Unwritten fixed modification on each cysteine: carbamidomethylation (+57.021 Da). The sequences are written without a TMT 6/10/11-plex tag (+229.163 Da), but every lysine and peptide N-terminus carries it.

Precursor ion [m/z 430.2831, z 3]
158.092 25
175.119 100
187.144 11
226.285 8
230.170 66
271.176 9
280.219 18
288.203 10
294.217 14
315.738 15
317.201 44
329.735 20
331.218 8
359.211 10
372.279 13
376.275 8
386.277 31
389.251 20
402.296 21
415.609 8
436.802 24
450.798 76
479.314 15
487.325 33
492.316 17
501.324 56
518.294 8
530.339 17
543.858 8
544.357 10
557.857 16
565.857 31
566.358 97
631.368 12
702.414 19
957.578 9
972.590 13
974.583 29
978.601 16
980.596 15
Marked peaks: 175.119 (y(1)) | 288.203 (y(2)) | 389.251 (y(3)) | 518.294 (y(4)) | 702.414 (y(6)) | 294.217 (b(1)(2+)) | 329.735 (b(2)(2+)) | 386.277 (b(3)(2+)) | 450.798 (b(4)(2+)) | 501.324 (b(5)(2+)) | 158.092 (y(1)-NH3) | 271.176 (y(2)-NH3) | 492.316 (b(5)-H2O(2+)) | 230.170 (whole tag)
Possible identities:
* KALETLR (medium)
* KAIETLR (very low)

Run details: Biological source: Homo sapiens. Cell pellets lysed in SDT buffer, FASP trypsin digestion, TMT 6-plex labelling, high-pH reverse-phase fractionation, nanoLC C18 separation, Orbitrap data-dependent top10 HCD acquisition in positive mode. The sample: strain: SaOS-2; material: osteosarcoma cells; tmt mix: MST4 overexpression and empty vector control, three replicates each. Proteolysis was carried out with trypsin. Fragmentation was carried out by HCD, with Orbitrap Fusion as the instrument.